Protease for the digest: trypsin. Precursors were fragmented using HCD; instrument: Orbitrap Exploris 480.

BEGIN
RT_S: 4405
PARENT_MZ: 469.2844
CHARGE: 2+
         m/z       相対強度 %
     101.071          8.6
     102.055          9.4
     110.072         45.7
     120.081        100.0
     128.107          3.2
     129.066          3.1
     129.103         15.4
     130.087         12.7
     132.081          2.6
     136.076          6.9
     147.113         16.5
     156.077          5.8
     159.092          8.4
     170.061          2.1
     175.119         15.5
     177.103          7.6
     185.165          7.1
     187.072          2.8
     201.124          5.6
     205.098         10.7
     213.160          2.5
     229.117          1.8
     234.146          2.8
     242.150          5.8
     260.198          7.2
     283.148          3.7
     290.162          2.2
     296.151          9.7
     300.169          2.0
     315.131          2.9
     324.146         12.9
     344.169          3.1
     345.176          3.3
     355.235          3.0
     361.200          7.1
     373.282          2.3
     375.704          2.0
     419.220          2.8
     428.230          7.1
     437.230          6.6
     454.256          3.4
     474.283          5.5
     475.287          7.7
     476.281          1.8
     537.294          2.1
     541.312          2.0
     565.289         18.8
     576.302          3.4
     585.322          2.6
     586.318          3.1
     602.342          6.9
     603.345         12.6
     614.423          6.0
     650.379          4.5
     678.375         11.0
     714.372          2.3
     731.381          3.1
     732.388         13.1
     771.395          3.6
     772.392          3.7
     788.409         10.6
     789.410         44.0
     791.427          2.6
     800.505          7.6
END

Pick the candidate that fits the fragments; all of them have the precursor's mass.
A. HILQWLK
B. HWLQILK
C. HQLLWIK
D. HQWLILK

HWLQILK, listed as B. Matched b and y ions per candidate: 4 for A, 10 for B, 4 for C and 7 for D.

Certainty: near certain, 99%
Peak identities: immonium Q (101.07), immonium H (110.07), y1-H2O (129.10), y1-NH3 (130.09), y1 (147.11), immonium W (159.09), y2 (260.20), b4++ (283.15), a2 (296.15), b2 (324.15), internal LQI (355.24), y3 (373.28), b3-H2O (419.22), internal WLQ (428.23), b3 (437.23), a4 (537.29), internal WLQI (541.31), b4 (565.29), y5 (614.42), a5 (650.38), b5 (678.38), y6 (800.51)
Probably mixed in: FGEQLWR/2 at m/z 468.24, with y1 (175.12), b2 (205.10), y2 (361.20), y3 (474.28), y4 (602.34), y5 (731.38), y6 (788.41)